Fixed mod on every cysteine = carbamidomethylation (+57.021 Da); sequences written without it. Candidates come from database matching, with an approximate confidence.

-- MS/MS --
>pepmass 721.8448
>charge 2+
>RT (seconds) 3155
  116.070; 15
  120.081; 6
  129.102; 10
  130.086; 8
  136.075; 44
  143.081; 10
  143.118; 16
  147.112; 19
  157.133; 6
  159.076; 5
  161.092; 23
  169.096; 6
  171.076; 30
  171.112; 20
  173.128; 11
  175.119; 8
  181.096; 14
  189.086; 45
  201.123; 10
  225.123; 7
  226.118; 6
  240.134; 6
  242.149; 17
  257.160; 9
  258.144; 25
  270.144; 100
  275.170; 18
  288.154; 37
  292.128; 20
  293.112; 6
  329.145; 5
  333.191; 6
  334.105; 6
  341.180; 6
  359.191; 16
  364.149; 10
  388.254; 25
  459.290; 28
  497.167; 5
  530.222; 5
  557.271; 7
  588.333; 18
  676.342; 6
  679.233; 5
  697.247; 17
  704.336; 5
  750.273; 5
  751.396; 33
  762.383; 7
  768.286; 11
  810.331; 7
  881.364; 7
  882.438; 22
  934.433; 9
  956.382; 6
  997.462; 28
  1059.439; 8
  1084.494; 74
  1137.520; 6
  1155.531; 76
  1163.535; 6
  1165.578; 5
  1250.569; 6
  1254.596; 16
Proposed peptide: STVASDMYEALQK
How sure: confident
Chemical formula: C61H99N15O23S | Explained intensity: 78% | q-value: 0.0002 | Source protein: Aminopeptidase (LOC116303099, A0A6P8IPN2) | Location: 518-530 | Order taken from the database: S1-T2
Fragment ions: y1 (147.112) | y2 (275.170) | y3 (388.254) | y4 (459.290) | y5 (588.333) | y6 (751.396) | y7 (882.438) | y8 (997.462) | y9 (1084.494) | y10 (1155.531) | y11 (1254.596) | b2 (189.086) | b3 (288.154) | b4 (359.191) | y1-H2O (129.102) | y1-NH3 (130.086) | y2-H2O (257.160) | y2-NH3 (258.144) | y10-H2O (1137.520) | b2-H2O (171.076) | b3-H2O (270.144) | b4-H2O (341.180) | a2 (161.092) | int(VA-CO) (143.118) | int(AS) (159.076) | int(VA) (171.112) | int(TV-CO) (173.128) | int(TV) (201.123) | int(LQ) (242.149) | int(YE) (293.112) | int(SDM) (334.105) | int(YEA) (364.149) | int(SDMY) (497.167) | immonium Y (136.075)

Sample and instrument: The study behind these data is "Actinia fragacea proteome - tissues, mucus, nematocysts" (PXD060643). The material is from Actinia fragacea. Conditions of this sample: material: nematocysts; extract: SDT buffer protein extract, trypsin digest. The proteins had been digested by trypsin. Analysis was carried out on Q Exactive HF.